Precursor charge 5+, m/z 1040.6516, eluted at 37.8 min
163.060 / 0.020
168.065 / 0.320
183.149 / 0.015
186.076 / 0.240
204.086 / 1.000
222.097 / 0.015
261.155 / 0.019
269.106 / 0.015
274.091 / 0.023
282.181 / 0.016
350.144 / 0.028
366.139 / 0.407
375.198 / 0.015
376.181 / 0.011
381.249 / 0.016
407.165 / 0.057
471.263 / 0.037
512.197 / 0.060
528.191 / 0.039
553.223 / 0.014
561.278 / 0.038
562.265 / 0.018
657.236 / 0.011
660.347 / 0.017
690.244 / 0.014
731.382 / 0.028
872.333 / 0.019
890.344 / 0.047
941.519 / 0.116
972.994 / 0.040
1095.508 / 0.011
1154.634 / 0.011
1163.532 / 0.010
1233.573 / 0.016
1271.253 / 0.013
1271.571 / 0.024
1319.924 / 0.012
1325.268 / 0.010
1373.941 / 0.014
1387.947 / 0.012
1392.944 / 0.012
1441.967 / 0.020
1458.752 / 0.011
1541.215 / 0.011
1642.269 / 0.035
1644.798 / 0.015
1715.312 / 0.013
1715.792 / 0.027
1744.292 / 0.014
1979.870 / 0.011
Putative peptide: unknown

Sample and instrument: Proteins were cut into peptides with trypsin. Fragment ions were generated by HCD.